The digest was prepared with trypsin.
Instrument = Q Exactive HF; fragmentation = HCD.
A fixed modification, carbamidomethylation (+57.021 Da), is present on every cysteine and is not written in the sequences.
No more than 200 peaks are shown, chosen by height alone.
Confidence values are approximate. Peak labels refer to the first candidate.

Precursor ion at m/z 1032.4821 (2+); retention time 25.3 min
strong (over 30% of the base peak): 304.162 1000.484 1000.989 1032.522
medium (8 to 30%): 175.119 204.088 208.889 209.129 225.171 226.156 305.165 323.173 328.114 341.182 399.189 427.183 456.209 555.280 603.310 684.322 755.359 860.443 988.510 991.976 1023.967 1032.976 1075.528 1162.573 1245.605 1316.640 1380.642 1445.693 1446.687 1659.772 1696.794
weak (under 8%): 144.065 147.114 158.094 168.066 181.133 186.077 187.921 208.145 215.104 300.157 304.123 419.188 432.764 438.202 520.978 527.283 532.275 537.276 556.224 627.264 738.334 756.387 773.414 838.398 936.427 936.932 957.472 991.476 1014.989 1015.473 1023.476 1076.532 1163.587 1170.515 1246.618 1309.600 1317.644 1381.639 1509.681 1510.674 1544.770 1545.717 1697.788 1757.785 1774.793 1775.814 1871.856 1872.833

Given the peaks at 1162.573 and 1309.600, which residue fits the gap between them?
Delta = 147.027; match: methionine (M) with oxidation (residue mass 147.035).

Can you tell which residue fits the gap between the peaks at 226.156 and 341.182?
Observed difference: 115.026. Matching residue: aspartate (D). Residue mass: 115.027.

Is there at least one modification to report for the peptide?
Yes, it is modified: oxidation on M8.

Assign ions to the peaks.
- y1-NH3, 158.094
- y1, 175.119
- b2-H2O, 208.145
- b2-NH3, 209.129
- int DV, 215.104
- b2, 226.156
- int VEA, 300.157
- y2, 304.162
- y2 isotope, 305.165
- b3-H2O, 323.173
- int PDD, 328.114
- b3, 341.182
- y3, 419.188
- int PDDV, 427.183
- b4-H2O, 438.202
- b4, 456.209
- a5, 527.283
- y4, 532.275
- b5-H2O, 537.276
- b5, 555.280
- int PDDVE, 556.224
- y5, 603.310
- int PDDVEA, 627.264
- b6, 684.322
- b7-NH3, 738.334
- b7, 755.359
- y7-NH3, 756.387
- y7, 773.414
- b8-CH4SO, 838.398
- y8, 860.443
- b18-H2O²⁺, 936.427
- b18-H2O²⁺ isotope, 936.932
- y9, 988.510
- precursor-CH4SO²⁺, 1000.484
- precursor-CH4SO²⁺ isotope, 1000.989
- precursor-H2O²⁺, 1023.476
- precursor-NH3²⁺, 1023.967
- y10, 1075.528
- y10 isotope, 1076.532
- y11, 1162.573
- y12-CH4SO, 1245.605
- y12-CH4SO isotope, 1246.618
- y12, 1309.600
- y13-CH4SO, 1316.640
- y13-CH4SO isotope, 1317.644
- y13, 1380.642
- y13 isotope, 1381.639
- y14-CH4SO, 1445.693
- y14-CH4SO isotope, 1446.687
- y14, 1509.681
- y14 isotope, 1510.674
- b17-CH4SO, 1696.794
- b17-CH4SO isotope, 1697.788
- b18-H2O, 1871.856
- b18-NH3, 1872.833

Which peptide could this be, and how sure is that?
{"KPDDVEAM[+15.9949]SSQSGLALDER": 0.99}

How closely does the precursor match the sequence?
Referenced to the computed m/z of 1032.4811, the error is +0.9 ppm.

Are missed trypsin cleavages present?
It has none.

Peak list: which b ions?
b2, b3, b4, b5, b6 and b7.